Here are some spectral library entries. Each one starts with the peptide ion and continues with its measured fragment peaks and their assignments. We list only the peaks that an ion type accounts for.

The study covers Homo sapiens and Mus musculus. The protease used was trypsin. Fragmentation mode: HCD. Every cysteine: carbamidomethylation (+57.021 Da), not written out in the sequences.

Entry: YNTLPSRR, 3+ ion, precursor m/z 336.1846
112.087 6 immonium R-NH3
136.076 100 immonium Y
158.093 4 y1-NH3
175.119 28 y1
188.103 6 internal-NT-CO
198.087 5 internal-NT-H2O
216.098 8 internal-NT
249.643 5 y4-NH3++
258.156 23 y4++
314.698 6 y5++
341.192 3 internal-PSR
365.223 9 y6++
413.239 4 y7-H2O++
413.731 17 y7-NH3++
422.244 21 y7++
497.297 2 y4-H2O
498.279 16 y4-NH3
515.305 16 y4
Confidence in the match: almost certain, 98%

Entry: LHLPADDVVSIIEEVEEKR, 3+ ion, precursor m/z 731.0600
110.072 8 immonium H
141.102 4 internal-PA-CO
169.097 8 internal-PA
173.129 4 internal-SI-CO
175.119 16 y1
187.108 2 internal-VS
201.124 4 internal-SI
223.156 16 a2
243.135 3 internal-IE
251.151 100 b2
284.124 11 internal-PAD
303.214 14 y2
330.128 3 internal-DDV
346.224 5 b3-H2O
364.234 59 b3
399.151 23 internal-PADD
431.228 4 b8++
432.257 6 y3
450.724 3 y7-H2O++
498.220 22 internal-PADDV
515.274 5 b10-H2O++
524.278 3 b10++
561.301 9 y4
597.289 9 internal-PADDVV
660.368 11 y5
762.378 14 b7
789.411 18 y6
833.456 3 a8
861.448 19 b8
900.444 4 y7-H2O
914.474 16 y16++
918.455 40 y7
960.517 5 b9
971.011 5 y17++
1029.537 13 b10-H2O
1031.539 46 y8
1047.550 6 b10
1142.627 3 b11-H2O
1144.627 13 y9
1160.625 3 b11
1231.654 44 y10
1330.725 20 y11
Confidence in the match: almost certain, 99%